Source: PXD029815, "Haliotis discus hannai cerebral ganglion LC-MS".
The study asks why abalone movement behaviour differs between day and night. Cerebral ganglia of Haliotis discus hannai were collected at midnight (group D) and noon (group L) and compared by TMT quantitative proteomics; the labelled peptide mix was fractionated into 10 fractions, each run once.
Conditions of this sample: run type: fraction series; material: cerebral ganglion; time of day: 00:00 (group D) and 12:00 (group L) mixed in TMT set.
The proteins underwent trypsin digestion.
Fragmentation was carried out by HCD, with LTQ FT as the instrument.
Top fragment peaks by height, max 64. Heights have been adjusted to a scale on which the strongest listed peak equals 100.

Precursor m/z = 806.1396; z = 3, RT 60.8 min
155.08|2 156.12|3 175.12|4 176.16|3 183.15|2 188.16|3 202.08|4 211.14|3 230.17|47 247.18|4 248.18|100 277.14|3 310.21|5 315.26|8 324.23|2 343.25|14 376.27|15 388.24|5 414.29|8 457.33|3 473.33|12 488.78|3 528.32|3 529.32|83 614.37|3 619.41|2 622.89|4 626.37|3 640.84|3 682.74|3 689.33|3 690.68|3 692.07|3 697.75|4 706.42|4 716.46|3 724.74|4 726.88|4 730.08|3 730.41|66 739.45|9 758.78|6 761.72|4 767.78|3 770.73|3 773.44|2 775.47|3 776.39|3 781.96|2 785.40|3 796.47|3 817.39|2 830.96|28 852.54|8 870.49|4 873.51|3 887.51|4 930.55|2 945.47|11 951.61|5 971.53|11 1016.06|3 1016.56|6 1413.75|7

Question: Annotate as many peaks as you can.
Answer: 529.32 b3, 230.17 intact tag, 830.96 y15-NH3(2+), 343.25 b1, 971.53 b16-H2O(2+), 739.45 b5, 414.29 b2, 852.54 b6, 315.26 a1, 951.61 b7, 622.89 b9(2+), 887.51 y16-NH3(2+), 716.46 internal-PLIVHR, 626.37 b4, 775.47 b12(2+), 614.37 b9-NH3(2+), 324.23 internal-PLI

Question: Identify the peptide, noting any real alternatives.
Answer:
* [TMT6plex]-LADPLIVHRPAHASHDILVI | 99%